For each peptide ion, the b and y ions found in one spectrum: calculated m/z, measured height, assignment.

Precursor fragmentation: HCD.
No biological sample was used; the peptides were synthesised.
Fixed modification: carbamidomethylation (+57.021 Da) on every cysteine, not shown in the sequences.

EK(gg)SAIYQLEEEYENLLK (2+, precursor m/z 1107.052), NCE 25
1570.764;100 y12,1166.558;57 y9
643.341;54 b5,1279.642;49 y10
1407.700;49 y11,372.188;47 b2
1037.515;31 y8,1047.547;28 b8
806.404;27 b6,1841.917;27 y15
459.220;25 b3,1683.848;24 y13
934.463;21 b7,779.430;20 y6
908.472;20 y7,487.324;18 y4
530.257;16 b4,1754.885;15 y14
260.197;14 y2,616.366;13 y5
1042.531;12 y16++,1176.589;11 b9
977.457;8 b15++,1034.000;7 b16++
147.113;6 y1,373.281;6 y3
920.915;6 b14++,1305.632;6 b10
1434.675;5 b11,1597.738;4 b12
524.277;2 b8++,863.894;2 b13++
1726.781;2 b13,1953.908;2 b15

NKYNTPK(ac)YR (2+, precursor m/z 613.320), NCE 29
983.495;100 y7,820.431;66 y6
605.341;38 y4,243.145;26 b2
706.388;22 y5,406.208;21 b3
556.298;21 y8++,175.119;5 y1
520.251;3 b4,621.299;3 b5
338.182;1 y2,508.288;1 y3

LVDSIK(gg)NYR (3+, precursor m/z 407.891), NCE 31
694.363;100 y4,452.225;87 y3
338.182;25 y2,894.479;22 y6
175.119;21 y1,213.160;21 b2
807.447;21 y5,1009.506;16 y7
404.227;13 y5++,415.219;7 b4
447.743;6 y6++,328.187;5 b3
505.257;5 y7++,347.685;4 y4++

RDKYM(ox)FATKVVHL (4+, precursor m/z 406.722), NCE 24
498.262;100 b12+++,467.298;31 y4
368.229;27 y3,132.102;25 y1
269.161;23 y2,579.292;15 b9++
234.152;13 y4++,400.230;12 b3
515.245;12 b8++,419.553;10 b10+++
464.721;10 b7++,531.294;8 y9++
298.200;6 y5++,429.202;6 b6++
452.576;6 b11+++,595.393;6 y5
272.135;4 b2,282.150;4 b4++
408.886;4 y10+++,457.777;4 y8++
348.724;2 y6++,928.435;2 b7

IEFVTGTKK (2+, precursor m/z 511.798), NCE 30
780.461;100 y7,243.134;63 b2
909.504;36 y8,534.325;33 y5
633.393;25 y6,390.202;13 b3
390.734;10 y7++,433.277;8 y4
455.256;8 y8++,147.113;4 y1
275.208;4 y2,376.255;2 y3
489.271;1 b4